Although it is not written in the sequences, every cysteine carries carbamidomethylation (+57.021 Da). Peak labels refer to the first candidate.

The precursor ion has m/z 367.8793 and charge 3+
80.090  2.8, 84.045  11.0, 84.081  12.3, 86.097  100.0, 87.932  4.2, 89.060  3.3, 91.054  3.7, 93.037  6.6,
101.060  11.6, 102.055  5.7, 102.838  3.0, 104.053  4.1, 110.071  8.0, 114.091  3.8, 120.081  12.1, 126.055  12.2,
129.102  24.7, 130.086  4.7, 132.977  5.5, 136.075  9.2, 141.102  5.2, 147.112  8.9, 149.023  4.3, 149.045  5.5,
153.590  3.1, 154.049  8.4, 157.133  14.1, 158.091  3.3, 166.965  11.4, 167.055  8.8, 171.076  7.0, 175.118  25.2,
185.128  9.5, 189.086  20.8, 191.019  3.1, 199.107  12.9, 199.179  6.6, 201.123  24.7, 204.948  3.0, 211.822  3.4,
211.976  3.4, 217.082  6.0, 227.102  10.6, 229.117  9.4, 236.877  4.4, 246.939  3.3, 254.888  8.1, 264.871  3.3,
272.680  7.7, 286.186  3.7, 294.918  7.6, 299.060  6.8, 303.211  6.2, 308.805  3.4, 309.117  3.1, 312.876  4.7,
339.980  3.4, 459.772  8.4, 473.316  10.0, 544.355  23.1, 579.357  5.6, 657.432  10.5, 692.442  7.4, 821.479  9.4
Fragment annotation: {"84.045": "E-H2O immonium", "84.081": "K-NH3 immonium", "86.097": "L/I immonium", "102.055": "E immonium", "158.091": "y(1)-NH3+", "175.118": "y(1)+", "189.086": "a(2)+", "217.082": "b(2)+", "272.680": "y(5)++", "286.186": "y(2)-NH3+", "303.211": "y(2)+", "473.316": "y(4)+", "544.355": "y(5)+", "657.432": "y(6)+"}
Assignment: SEDLLAAVKR
Est. probability: 0.99
PTMs: none; Chemical formula: C47H84N14O16; Calculated mass: 1100.6190 Da; Precursor mass error: -2.6 ppm; Share of listed intensity explained: 40%; Backbone bonds with an ion: 6 of 9; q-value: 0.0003; From protein: Protein PilH (pilH, A0A0K2GBL7); Protein positions: 108-117; Taxon: Nitrospira moscoviensis; Neutral mass: 1100.616 Da; Order taken from the database: S1-E2, D3-L4, A7-V8

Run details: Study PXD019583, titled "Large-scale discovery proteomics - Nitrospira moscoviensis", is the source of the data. The biological material was derived from Nitrospira moscoviensis. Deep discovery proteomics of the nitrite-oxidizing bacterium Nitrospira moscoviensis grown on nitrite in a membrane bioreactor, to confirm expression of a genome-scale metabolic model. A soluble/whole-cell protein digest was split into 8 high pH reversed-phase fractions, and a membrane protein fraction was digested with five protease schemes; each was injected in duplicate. The sample: run type: fraction series; strain: M-1; genome: NZ_CP011801.1; material: cells; medium: NOB mineral salts medium with nitrite; setting: membrane bioreactor, steady state; extract: soluble protein fraction, high pH reversed-phase fractionated; fraction: high pH fraction 4. The digest was prepared with trypsin. Acquisition was done on Q Exactive.